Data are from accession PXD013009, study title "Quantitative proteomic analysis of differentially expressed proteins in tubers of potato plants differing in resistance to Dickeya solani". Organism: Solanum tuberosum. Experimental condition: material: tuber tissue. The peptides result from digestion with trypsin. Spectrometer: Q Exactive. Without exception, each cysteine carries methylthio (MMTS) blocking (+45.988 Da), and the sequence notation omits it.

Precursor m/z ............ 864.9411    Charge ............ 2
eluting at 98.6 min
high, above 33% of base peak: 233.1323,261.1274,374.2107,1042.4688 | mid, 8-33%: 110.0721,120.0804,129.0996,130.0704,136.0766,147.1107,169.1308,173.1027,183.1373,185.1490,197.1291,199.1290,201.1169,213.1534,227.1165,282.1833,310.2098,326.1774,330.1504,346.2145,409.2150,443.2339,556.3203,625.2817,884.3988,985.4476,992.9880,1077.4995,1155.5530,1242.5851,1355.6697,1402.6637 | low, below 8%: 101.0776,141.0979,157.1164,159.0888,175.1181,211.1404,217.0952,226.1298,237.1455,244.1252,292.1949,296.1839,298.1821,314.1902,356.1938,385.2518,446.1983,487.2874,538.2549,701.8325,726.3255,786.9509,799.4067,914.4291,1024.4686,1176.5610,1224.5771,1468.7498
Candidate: M(+15.99)LLLSLGTGTTSEFDK (prob. 99%)
PTMs: oxidation on M1 | Molecular formula: C75H125N17O27S | Monoisotopic mass: 1727.8652 Da | Matched intensity: 53% | Backbone bonds with an ion: 11 of 15 | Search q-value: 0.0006 | Order not fixed by the main ion series: M1-L2, G9-T10, E13-D15
Ions assigned: y1 147.1107, y4 538.2549, y5 625.2817, y6 726.3255, y8 884.3988, y9 985.4476, y10 1042.4688, y11 1155.5530, y12 1242.5851, y13 1355.6697, y14 1468.7498, b2 261.1274, b3 374.2107, y2-H2O 244.1252, y10-H2O 1024.4686, y12-H2O 1224.5771, b2-CH4SO 197.1291, b3-CH4SO 310.2098, b5-H2O 556.3203, a2 233.1323, a3 346.2145, immonium F 120.0804
Looks chimeric with: LVLPEVYDQDGNPLR/2 at m/z 864.45, with y1 175.1181, y7 799.4067, y8 914.4291, y9 1077.4995, y10 1176.5610, y12 1402.6637